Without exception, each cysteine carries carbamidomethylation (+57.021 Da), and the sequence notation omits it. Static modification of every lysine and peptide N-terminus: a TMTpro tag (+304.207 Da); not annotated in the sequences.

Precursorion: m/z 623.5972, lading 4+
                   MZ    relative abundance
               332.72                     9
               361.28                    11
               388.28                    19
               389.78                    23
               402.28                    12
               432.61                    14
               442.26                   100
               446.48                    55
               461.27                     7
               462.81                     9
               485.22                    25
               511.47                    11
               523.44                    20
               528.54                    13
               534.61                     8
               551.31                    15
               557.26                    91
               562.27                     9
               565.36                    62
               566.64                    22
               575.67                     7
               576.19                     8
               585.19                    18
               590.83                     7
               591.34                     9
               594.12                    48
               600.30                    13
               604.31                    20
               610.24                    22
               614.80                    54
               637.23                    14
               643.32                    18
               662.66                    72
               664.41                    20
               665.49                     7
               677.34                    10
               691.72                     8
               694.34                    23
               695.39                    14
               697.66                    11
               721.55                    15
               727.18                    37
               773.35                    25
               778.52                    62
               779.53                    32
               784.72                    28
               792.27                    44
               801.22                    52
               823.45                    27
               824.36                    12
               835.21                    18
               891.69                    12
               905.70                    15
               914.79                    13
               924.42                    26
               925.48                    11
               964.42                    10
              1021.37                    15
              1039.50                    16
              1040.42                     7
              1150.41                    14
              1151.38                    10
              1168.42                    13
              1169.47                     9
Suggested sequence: IFVGGIKEDTEEYNLR
Estimated confidence: 99%
Could also be: none in contention
Formula: C100[13C]14H181N23[15N]4O34 | Mass error: -0.7 ppm | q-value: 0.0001 | Measured neutral mass: 2490.360 Da
Marked peaks: 662.66 b7++, 565.36 b2 or y4, 778.52 b5, 446.48 b6++, 801.22 y10++, 727.18 b8++, 779.53 b5 13C, 784.72 b9++, 823.45 y6, 924.42 y7, 694.34 y5, 610.24 y13+++, 664.41 b3, 835.21 b10++, 1039.50 y8, 721.55 b4, 914.79 y13++, 1168.42 y9, 402.28 y3, 824.36 y6 13C, 925.48 y7 13C, 677.34 y5-NH3, 964.42 y14++ or b12++, 462.81 y7++, 1169.47 y9 13C, 534.61 y10+++, 575.67 y9-H2O++, 665.49 b3 13C, 1040.42 y8 13C

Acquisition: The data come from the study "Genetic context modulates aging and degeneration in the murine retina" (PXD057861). Sample origin: Mus musculus. Proteomics part of a multi-omics study of retinal aging across nine genetically diverse mouse strains (C57BL/6J, 129S1/SvImJ, NZO/HlLtJ, WSB/EiJ, CAST/EiJ, PWK/PhJ, NOD/ShiLtJ, A/J, BALB/cJ) at 4, 12 and 18+ months in both sexes. Retinal samples were randomized into TMTpro 16-plex multiplexes with a pooled carrier channel, so each run mixes strains and ages. Recorded for this sample: material: retina; mixed conditions: nine mouse strains at 4, 12 and 18 months, both sexes, plus pooled carrier channel. The proteins were cleaved with trypsin. Fragment spectra were generated by CID and measured on Orbitrap Eclipse. MS2 resolution: low (0.5 m/z tolerance).